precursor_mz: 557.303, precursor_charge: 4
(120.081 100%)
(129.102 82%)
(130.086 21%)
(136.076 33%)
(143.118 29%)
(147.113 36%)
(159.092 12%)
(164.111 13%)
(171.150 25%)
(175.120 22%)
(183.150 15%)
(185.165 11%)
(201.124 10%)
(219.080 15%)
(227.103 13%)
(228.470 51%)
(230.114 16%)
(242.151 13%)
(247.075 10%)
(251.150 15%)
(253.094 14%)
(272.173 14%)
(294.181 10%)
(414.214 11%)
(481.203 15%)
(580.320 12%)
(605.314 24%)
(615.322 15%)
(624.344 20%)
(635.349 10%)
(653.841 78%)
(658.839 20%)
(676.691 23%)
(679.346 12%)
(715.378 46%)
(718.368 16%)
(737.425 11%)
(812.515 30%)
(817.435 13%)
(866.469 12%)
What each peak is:
- 147.113: y1 +K
- 294.181: y2 +F
- 414.214: y7^2
- 605.314: y10^2 +PRE
- 653.841: y11^2 +P
- 676.691: y17^3
- 679.346: b6
- 129.102: y1-18
- 130.086: y1-17
- 171.150: a2
- 481.203: internal-HDLD
- 120.081: F immonium
Leading candidate: VVHDLDKLPPREGFLESFK [highly likely]
PTMs: none
Calculated monoisotopic mass: 2225.1845 Da
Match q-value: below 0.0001
Source protein: Mitochondrial inner membrane protein OXA1L (OXA1L, Q15070)
Taxon: Homo sapiens

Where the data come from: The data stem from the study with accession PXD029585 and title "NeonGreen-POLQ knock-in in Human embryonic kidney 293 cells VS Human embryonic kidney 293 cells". Origin (species): Homo sapiens. Sample details: strain: HEK-293T; material: nuclear extract; extract: mNeonGreen-Trap immunoprecipitation. Digestion: trypsin. Instrument: Orbitrap Exploris 480, HCD.